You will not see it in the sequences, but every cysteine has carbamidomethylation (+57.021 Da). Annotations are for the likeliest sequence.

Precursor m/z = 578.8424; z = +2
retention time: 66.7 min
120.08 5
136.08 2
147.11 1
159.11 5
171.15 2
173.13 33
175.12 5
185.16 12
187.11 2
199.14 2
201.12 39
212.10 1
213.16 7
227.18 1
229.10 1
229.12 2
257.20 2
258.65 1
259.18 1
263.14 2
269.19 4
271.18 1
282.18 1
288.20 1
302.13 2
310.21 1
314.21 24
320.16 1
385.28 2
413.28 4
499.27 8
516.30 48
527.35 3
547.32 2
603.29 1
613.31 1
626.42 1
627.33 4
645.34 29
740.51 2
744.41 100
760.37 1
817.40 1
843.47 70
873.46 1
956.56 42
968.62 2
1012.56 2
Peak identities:
y1: 175.12
y2: 288.20
y4: 516.30
y5: 645.34
y6: 744.41
y7: 843.47
y8: 956.56
b2: 201.12
b3: 314.21
b4: 413.28
y2-NH3: 271.18
y4-NH3: 499.27
y5-H2O: 627.33
a2: 173.13
a4: 385.28
internal VV-CO: 171.15
internal LV-CO: 185.16
internal VV: 199.14
internal LV: 213.16
internal LL: 227.18
internal PM: 229.10
internal VE: 229.12
Match: SLLVVEPMLR (almost certain, 99%)
Molecular formula: C52H93N13O14S
Mass error: +1.5 ppm
Explained intensity: 90%
Bond coverage: 7 of 9
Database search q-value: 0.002
Observed mass: 1155.670 Da
Residues the ladder does not order: S1-L2, P7-M8

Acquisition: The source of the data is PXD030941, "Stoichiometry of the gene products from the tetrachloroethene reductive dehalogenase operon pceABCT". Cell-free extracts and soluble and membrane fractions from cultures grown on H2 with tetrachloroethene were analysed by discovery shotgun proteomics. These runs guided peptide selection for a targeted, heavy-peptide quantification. Protease used: trypsin. The mass spectrometer was Orbitrap Exploris 480.